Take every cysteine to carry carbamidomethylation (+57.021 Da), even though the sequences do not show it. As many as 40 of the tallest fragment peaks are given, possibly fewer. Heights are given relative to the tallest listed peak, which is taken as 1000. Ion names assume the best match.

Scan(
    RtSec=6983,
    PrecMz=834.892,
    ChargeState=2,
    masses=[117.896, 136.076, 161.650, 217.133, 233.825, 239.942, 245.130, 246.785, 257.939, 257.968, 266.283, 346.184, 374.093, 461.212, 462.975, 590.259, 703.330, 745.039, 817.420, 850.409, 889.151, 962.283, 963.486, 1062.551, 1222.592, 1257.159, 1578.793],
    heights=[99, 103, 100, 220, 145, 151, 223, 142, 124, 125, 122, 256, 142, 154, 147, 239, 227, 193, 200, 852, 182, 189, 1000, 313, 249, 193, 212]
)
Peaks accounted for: 346.184 (y(3)+ +NGR), 461.212 (y(4)+ +D), 590.259 (y(5)+ +E), 703.330 (y(6)+ +I), 850.409 (y(7)+ +F), 963.486 (y(8)+ +L), 1062.551 (y(9)+ +V), 1222.592 (y(10)+ +C), 217.133 (int. PF-CO), 245.130 (int. PF)
Candidate peptides:
#1 SDPFCVLFIEDNGR (confident)
Modifications: only the fixed ones
Chemical formula: C73H109N19O24S
Backbone bonds with an ion: 8 of 13
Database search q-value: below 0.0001
From protein: Copine-2 (Cpne2, P59108)
Taxon: Mus musculus
Stretches of unproven order: S1-F4, N12-R14

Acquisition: Sample origin: Mus musculus. Sample details: strain: RENCA; tumor type: renal cancer; extract: membrane-enriched fraction. The sample was digested using trypsin. Instrument = Q Exactive; fragmentation = HCD.